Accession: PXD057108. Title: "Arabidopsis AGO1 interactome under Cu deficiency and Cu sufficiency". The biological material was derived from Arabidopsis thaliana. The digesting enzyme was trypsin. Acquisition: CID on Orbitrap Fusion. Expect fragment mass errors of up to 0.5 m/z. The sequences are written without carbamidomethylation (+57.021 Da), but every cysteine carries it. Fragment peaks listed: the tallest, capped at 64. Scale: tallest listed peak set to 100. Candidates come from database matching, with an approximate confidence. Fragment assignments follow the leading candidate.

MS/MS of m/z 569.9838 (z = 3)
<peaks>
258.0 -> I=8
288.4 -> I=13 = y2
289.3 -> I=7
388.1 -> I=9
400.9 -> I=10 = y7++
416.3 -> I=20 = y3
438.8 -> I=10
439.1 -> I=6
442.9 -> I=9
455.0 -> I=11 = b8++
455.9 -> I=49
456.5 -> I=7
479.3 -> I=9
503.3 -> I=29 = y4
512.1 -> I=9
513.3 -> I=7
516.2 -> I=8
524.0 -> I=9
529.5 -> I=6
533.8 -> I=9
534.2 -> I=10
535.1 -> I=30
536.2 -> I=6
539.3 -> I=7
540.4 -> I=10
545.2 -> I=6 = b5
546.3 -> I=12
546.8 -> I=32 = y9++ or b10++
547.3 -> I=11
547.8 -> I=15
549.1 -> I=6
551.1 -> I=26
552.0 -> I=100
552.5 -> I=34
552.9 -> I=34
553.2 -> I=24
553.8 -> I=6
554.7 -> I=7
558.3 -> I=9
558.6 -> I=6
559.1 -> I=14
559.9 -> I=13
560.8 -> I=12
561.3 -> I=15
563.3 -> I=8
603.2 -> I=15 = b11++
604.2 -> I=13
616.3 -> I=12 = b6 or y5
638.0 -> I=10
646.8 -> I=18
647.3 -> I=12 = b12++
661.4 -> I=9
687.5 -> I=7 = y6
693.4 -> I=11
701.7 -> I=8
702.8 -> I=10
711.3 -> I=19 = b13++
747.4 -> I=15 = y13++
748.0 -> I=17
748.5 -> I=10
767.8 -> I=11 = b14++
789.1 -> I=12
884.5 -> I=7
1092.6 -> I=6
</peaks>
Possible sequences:
  TLSDKAYEIALSQIR	99%
Modifications: none; Chemical formula: C75H126N20O25; Precursor error: +5.4 ppm; Precursor neutral mass: 1706.930 Da